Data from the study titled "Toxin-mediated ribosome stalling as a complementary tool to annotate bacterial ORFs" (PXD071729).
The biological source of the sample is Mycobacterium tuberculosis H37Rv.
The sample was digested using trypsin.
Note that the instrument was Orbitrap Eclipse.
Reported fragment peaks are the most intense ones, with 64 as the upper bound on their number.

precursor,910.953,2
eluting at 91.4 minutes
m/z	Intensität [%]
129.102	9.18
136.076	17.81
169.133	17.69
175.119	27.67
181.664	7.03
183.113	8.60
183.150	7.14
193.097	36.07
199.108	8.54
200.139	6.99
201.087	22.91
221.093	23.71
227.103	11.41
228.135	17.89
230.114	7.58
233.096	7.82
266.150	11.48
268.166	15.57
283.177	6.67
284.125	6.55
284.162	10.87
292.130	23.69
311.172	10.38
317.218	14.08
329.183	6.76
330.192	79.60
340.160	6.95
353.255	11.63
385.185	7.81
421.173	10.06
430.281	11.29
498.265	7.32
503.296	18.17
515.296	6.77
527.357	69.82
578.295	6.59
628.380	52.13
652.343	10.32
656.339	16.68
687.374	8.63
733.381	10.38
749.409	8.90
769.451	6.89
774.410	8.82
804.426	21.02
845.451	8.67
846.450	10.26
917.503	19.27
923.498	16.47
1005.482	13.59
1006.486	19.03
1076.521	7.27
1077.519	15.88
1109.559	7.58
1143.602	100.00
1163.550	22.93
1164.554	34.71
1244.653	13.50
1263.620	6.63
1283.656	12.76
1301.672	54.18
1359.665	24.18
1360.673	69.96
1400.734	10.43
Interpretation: GYAEVGTPEIATEAGVTR
Posterior probability: 0.99
Formula: C78H125N21O29
Bonds covered: 11 of 17
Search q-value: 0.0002
Source protein: Probable transcriptional regulatory protein (Rv0078, O53623)
Protein's organism: Mycobacterium tuberculosis
Measured neutral mass: 1819.891 Da
Annotated peaks:
mz,ion
136.076,imm Y
175.119,y1
193.097,a2
221.093,b2
292.130,b3
329.183,internal AGVT
421.173,b4
503.296,y5
733.381,y7
804.426,y8
917.503,y9
1143.602,y11
1244.653,y12
1283.656,y13-18
1301.672,y13
1400.734,y14
Further peaks fit a co-eluting peptide: AGVMTPVSAC(cam)ASGAEAIAR [z=2] - b3 228.135, y4 430.281, y8 774.410, y9 845.451, y10 1005.482, y11 1076.521, y12 1163.550, y14 1359.665